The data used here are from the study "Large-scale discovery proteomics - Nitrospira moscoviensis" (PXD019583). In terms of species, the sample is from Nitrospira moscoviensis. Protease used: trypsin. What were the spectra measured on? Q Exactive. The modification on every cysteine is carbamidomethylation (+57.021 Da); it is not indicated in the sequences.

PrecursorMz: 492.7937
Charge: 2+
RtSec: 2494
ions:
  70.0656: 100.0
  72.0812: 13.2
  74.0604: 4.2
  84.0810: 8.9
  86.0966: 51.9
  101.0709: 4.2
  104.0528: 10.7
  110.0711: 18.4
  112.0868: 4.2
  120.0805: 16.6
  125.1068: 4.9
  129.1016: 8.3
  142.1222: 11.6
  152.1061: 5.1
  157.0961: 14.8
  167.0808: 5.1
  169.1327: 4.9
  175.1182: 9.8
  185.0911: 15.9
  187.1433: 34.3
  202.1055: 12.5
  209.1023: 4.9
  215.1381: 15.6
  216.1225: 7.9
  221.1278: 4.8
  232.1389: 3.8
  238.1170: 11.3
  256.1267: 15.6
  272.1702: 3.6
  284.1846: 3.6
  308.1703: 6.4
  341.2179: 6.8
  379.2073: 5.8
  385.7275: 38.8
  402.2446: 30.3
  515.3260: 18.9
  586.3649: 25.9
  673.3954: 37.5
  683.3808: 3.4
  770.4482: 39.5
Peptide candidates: {"LTPSAIGLGR": 0.99}
Modified residues: none
Monoisotopic mass: 983.5764 Da
Matched intensity: 75%
Bond coverage: 7 of 9
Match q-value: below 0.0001
Source protein: DNA gyrase subunit B (gyrB, A0A0K2G792)
Residues: 711-720
Measured neutral mass: 983.573 Da
Order taken from the database: L1-T2, G7-L8
Fragment matches: P immonium = 70.07 | T immonium = 74.06 | L/I immonium = 86.10 | R-NH3 immonium = 112.09 | PS-CO internal = 157.10 | PS-H2O internal = 167.08 | y1 = 175.12 | PS internal = 185.09 | a2 = 187.14 | b2 = 215.14 | y2 = 232.14 | PSA-H2O internal = 238.12 | PSA internal = 256.13 | IGLG internal = 341.22 | y8 2+ = 385.73 | y4 = 402.24 | y5 = 515.33 | y6 = 586.36 | y7 = 673.40 | y8 = 770.45